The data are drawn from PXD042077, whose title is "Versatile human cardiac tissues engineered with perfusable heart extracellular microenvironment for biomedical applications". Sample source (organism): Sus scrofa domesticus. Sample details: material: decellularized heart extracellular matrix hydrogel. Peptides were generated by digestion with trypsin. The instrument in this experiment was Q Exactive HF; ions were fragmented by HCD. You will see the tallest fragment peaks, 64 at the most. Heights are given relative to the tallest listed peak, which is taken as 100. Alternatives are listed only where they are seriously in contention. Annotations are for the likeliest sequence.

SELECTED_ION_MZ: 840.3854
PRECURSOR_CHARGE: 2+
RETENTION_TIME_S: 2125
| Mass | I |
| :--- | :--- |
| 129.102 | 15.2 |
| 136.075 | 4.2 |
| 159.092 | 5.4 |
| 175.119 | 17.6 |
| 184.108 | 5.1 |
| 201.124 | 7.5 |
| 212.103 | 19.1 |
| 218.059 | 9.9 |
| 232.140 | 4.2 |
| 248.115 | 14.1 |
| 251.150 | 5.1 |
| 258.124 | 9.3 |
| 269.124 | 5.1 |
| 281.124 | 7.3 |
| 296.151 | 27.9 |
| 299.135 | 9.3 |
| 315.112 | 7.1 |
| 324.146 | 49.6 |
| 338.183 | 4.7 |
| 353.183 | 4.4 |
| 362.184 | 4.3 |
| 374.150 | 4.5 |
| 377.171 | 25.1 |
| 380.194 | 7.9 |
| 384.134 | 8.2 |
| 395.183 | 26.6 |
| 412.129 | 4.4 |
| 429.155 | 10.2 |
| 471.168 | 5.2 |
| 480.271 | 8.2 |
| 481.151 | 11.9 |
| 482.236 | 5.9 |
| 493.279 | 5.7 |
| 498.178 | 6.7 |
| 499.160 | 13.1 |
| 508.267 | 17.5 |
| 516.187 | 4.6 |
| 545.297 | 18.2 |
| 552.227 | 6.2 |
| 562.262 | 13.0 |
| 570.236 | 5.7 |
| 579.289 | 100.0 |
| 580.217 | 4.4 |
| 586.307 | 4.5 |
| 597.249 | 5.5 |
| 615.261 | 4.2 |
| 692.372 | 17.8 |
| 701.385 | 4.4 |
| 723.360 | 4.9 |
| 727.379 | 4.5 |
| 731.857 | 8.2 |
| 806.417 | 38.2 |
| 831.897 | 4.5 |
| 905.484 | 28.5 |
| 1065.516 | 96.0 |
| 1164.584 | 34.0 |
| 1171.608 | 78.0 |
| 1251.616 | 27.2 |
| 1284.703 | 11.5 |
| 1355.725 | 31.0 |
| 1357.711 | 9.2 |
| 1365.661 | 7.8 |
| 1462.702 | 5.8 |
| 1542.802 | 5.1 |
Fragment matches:
m/z 175.119: y1 +R
m/z 338.183: y2 +Y
m/z 482.236: y4 +GS
m/z 579.289: y5 +P
m/z 692.372: y6 +L
m/z 806.417: y7 +N
m/z 905.484: y8 +V
m/z 1065.516: y9 +C(cam)
m/z 1164.584: y10 +V
m/z 1251.616: y11 +S
m/z 1365.661: y12 +N
m/z 1462.702: y13 +P
m/z 731.857: y13^2
m/z 218.059: b2 +C(cam)G
m/z 315.112: b3 +P
m/z 429.155: b4 +N
m/z 516.187: b5 +S
m/z 615.261: b6 +V
m/z 562.262: y5-NH3
m/z 412.129: b4-NH3
m/z 498.178: b5-H2O
m/z 499.160: b5-NH3
m/z 597.249: b6-H2O
m/z 184.108: PN-CO internal
m/z 212.103: PN internal
m/z 269.124: GPN internal
m/z 281.124: PNS-H2O internal
m/z 299.135: PNS internal
m/z 374.150: C(cam)VN internal
m/z 136.075: imm(Y)
Proposed peptide: C(cam)GPNSVC(cam)VNLPGSYR, probability 0.99
Modified residues: carbamidomethylation on C1 and carbamidomethylation on C7; Elemental formula: C69H110N22O23S2; Calculated monoisotopic mass: 1678.7556 Da; Precursor mass error: +0.4 ppm; Cleavages seen: 12 of 14; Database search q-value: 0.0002; Precursor neutral mass: 1678.756 Da; Order not fixed by the main ion series: C1-G2, G12-S13